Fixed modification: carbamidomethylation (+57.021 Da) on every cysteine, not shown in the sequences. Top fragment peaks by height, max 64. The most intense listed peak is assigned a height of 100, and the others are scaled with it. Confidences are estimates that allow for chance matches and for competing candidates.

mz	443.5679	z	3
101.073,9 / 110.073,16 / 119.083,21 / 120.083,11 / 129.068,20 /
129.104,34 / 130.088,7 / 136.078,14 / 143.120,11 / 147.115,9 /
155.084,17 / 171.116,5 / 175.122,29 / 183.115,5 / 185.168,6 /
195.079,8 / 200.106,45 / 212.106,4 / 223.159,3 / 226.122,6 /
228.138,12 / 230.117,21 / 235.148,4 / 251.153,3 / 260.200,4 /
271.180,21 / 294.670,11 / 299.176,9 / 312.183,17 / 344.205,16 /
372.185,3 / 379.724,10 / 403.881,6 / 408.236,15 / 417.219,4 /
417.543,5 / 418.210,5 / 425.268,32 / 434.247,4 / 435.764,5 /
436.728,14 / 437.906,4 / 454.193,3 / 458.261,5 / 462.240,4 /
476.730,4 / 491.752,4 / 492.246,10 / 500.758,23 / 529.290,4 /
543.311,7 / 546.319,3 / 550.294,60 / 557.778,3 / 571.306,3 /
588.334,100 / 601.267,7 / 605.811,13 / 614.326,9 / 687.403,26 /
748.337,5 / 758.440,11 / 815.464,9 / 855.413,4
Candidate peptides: {"TQVQYYGTGRR": 0.99}
Calculated monoisotopic mass: 1327.6633 Da
Error: +14.0 ppm
Share of listed intensity explained: 26%
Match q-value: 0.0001
Source protein: Small ribosomal subunit protein uS9 (rpsI, A0A1D2KUU8)
Protein's organism: Brochothrix thermosphacta
Precursor neutral mass: 1327.682 Da
Interpreted peaks: y1 = 175.122 | y5 = 546.319 | y7²⁺ = 436.728 | y8²⁺ = 500.758 | y9²⁺ = 550.294 | y10²⁺ = 614.326 | b2 = 230.117 | y5-NH3 = 529.290 | y8-H2O²⁺ = 491.752 | y8-NH3²⁺ = 492.246 | y10-NH3²⁺ = 605.811 | b2-H2O = 212.106 | imm(Q) = 101.073 | imm(Y) = 136.078
Likely co-fragmented peptide: AGAVYIHR (2+, m/z 443.76): b2 = 129.068 | b3 = 200.106 | b4 = 299.176 | y2 = 312.183 | y3 = 425.268 | b5 = 462.240 | y4 = 588.334 | y5 = 687.403 | y6 = 758.440 | y7 = 815.464

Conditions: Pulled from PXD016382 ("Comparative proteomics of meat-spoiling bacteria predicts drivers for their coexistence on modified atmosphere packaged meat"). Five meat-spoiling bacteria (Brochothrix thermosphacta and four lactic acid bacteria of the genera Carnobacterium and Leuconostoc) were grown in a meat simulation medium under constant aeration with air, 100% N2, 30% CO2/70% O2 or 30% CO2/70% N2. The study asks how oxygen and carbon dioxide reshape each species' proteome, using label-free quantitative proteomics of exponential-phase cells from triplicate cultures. Sample details: material: bacterial cells; medium: meat simulation medium; time: exponential growth phase. Protease for the digest: trypsin. Fragmentation by HCD; spectra measured on Q Exactive HF-X.